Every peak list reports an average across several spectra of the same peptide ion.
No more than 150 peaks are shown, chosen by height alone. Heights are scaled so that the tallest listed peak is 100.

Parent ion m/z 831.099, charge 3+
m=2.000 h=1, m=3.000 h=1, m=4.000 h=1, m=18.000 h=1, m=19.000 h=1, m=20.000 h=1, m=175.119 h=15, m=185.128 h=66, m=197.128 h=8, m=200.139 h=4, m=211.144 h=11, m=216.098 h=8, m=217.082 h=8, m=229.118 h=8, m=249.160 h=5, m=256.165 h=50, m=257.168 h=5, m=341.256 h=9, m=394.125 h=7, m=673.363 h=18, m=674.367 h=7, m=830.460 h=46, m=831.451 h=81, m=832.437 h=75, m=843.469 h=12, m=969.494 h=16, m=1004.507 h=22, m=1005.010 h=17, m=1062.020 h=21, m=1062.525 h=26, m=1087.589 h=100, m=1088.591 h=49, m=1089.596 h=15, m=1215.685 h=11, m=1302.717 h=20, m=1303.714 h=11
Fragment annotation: y1 = 175.119, b2 = 185.128, int LD = 229.118, b3 = 256.165, b3 M+1 = 257.168, int DDY = 394.125, y6 = 673.363, y6 M+1 = 674.367, y8 = 843.469, y19^2+ = 1004.507, y19^2+ M+1 = 1005.010, y20^2+ = 1062.020, y20^2+ M+1 = 1062.525, y10 = 1087.589, y10 M+1 = 1088.591, y10 M+2 = 1089.596, y11 = 1215.685, y12 = 1302.717, y12 M+1 = 1303.714
Possible sequences: {"IAALDAGADDYLSKPFGIGELQAR": "90%"}
PTMs: none
Elemental formula: C111H175N29O36
Monoisotopic mass: 2490.2755 Da
From protein: KDP operon transcriptional regulatory protein KdpE (kdpE, P21866)
Residues whose order the peaks leave open: I1-A2, A6-L12, P15-F16, G17-I18, G19-A23

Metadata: Taxon: Escherichia coli. Method used for fragmentation: HCD.